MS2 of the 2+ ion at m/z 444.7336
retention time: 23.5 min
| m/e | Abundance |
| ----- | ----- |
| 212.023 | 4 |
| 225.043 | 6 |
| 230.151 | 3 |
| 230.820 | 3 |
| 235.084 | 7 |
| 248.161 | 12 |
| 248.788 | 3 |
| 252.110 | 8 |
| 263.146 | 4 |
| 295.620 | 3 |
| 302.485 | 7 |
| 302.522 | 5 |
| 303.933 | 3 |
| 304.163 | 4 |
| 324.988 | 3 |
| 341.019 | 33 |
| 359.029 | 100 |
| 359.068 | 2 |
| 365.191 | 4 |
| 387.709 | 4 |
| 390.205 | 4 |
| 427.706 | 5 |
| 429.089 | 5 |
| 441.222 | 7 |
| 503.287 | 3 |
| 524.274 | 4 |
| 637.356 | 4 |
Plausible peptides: {"NHLFETK": "95%"}
Molecular formula: C40H61N11O12; Calculated monoisotopic mass: 887.4501 Da; Intensity explained: 19%; Backbone bonds with an ion: 4 of 6; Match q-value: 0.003; From protein: Peptidyl-prolyl cis-trans isomerase FKBP3 (FKBP3, Q00688); Species: Homo sapiens; Measured neutral mass: 887.453 Da; Peptide ends: one end was not made by the enzyme; Order not shown by the fragments: F4-E5, T6-K7
Explained peaks: y2 (248.161), y4 (524.274), y5 (637.356), y6(2+) (387.709), b2 (252.110), b3 (365.191), y2-18 (230.151), b2-17 (235.084)

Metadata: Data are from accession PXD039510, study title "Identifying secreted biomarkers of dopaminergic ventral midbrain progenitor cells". The sample originates from Homo sapiens. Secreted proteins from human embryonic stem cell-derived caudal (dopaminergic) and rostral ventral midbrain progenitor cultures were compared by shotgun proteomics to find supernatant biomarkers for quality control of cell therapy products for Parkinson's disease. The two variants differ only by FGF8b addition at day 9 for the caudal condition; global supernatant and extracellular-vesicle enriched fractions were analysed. Experimental condition: method: label-free LC-MS/MS, Q Exactive HF-X. The protease used was trypsin. Fragmentation method: HCD.